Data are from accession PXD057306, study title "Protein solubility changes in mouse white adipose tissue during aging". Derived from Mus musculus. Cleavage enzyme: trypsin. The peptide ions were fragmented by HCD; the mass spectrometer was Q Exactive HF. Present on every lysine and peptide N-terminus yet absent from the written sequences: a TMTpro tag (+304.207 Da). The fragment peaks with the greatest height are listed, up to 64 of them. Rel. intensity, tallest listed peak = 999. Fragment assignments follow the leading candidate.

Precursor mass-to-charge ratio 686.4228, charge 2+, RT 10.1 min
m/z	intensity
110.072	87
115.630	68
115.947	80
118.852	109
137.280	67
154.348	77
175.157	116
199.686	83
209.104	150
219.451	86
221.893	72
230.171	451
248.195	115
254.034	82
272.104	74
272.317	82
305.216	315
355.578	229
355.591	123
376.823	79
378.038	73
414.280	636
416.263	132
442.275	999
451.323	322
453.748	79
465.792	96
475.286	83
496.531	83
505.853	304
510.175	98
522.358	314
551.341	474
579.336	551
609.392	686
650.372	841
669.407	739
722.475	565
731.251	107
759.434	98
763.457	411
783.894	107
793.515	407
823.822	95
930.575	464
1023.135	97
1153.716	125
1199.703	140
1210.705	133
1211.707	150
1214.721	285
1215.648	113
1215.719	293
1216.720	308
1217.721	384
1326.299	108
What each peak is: 451.32: y1 | 522.36: y2 | 609.39: y3 | 722.48: y4 | 793.52: y5 | 930.58: y6 | 465.79: y6++ | 442.28: b1 | 579.34: b2 | 650.37: b3 | 763.46: b4 | 414.28: a1 | 551.34: a2 | 209.10: internal HA | 110.07: immonium H | 305.22: tag ion
Possible peptides:
  HHAISAK (99%)
Calculated monoisotopic mass: 1370.8280 Da
Explained intensity: 54%
Backbone bonds with an ion: 6 of 6
Order not shown by the fragments: none